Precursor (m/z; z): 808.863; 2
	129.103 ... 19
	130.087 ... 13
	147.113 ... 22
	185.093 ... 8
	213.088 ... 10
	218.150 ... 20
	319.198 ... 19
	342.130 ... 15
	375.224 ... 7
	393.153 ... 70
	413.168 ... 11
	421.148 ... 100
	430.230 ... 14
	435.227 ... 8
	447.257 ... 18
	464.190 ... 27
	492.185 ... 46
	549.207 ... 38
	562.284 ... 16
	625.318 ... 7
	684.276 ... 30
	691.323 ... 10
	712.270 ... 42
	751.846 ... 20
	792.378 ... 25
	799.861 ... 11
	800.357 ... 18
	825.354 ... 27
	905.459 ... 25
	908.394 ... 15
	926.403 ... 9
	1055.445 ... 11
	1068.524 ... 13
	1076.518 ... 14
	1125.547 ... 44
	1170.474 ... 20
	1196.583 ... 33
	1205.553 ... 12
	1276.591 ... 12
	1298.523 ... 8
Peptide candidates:
* [-17.0265]-QDGHAGYLTEDQTAK - secure
Elemental formula: C68H101N19O27
Calculated monoisotopic mass: 1615.7114 Da
Bond coverage: 11 of 14
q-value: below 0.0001
Source protein: CRAL-TRIO domain-containing protein (FUG_LOCUS296808, A0A2H3H1N8)
Organism: Gibberella zeae
Precursor neutral mass: 1615.711 Da
Residues the ladder does not order: Q1-H4
Assignments: [(421.148, "b4"), (393.153, "a4"), (492.185, "b5"), (1125.547, "y10"), (712.270, "b7"), (549.207, "b6"), (1196.583, "y11"), (684.276, "a7"), (464.190, "a5"), (825.354, "b8"), (905.459, "y8"), (792.378, "y7"), (147.113, "y1"), (218.150, "y2"), (1170.474, "b11"), (129.103, "y1-H2O"), (319.198, "y3"), (800.357, "precursor-NH3++"), (447.257, "y4"), (562.284, "y5"), (908.394, "b9-H2O"), (430.230, "y4-NH3"), (1068.524, "y9"), (130.087, "y1-NH3"), (1055.445, "b10"), (799.861, "precursor-H2O++"), (691.323, "y6"), (926.403, "b9"), (1298.523, "b12"), (435.227, "internal GYLT")]

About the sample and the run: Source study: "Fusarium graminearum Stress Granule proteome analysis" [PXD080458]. Sampled organism(s): Fusarium graminearum. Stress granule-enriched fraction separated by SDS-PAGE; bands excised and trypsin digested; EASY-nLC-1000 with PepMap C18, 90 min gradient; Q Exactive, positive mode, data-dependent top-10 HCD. Recorded for this sample: extract: stress granule-enriched fraction. Proteolysis was carried out with trypsin. Spectra from Q Exactive.